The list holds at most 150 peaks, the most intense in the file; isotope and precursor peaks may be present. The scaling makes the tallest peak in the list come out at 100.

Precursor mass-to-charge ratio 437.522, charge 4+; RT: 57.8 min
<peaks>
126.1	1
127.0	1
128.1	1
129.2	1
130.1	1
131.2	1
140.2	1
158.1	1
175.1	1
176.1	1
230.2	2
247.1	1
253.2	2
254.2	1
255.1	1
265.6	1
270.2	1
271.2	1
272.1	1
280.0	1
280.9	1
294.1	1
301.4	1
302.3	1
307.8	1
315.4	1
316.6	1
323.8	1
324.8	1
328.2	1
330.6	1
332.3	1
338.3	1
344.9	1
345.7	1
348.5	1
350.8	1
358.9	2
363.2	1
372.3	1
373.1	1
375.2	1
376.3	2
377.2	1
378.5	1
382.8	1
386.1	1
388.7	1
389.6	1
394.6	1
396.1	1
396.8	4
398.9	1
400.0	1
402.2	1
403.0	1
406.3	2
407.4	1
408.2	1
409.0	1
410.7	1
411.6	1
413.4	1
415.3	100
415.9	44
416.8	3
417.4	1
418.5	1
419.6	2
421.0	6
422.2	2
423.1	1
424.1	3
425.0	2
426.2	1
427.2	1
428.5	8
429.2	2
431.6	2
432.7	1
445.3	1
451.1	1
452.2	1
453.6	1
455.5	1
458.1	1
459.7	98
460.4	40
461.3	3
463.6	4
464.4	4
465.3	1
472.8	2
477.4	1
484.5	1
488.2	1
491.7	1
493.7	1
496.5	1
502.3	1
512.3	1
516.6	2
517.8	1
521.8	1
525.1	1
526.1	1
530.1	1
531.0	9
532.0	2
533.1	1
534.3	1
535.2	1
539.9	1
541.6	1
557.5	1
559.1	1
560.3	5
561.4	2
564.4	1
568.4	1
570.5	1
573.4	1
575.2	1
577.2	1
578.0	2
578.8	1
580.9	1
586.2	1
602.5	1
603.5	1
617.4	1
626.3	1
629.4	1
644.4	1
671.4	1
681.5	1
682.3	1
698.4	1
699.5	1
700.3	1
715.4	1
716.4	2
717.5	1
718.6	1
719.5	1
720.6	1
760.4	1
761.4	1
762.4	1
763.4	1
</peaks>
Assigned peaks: {"415.3": "y5^2", "459.7": "b4^2", "560.3": "y3", "561.4": "y3 13C"}
Rank 1: [TMT6plex]-K[TMT6plex]ESDIRPSK[TMT6plex], 99%
Modifications: a TMT 6/10/11-plex tag on the N-terminus, a TMT 6/10/11-plex tag on K1 and a TMT 6/10/11-plex tag on K9 | Elemental formula: C68[13C]12H138N17[15N]3O22 | Theoretical neutral mass: 1746.0608 Da | Bond coverage: 2 of 8 | Protein: [F-actin]-monooxygenase MICAL2 (MICAL2, O94851) | Protein positions: 513-521 | Residues whose order the peaks leave open: K1-D4, I5-R6, P7-K9

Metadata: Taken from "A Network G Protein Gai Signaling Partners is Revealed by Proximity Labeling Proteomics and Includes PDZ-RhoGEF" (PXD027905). Species sampled: Homo sapiens. Proteins were subjected to digestion with trypsin. Instrument: Orbitrap Fusion, CID. Fragment tolerance: 0.5 m/z.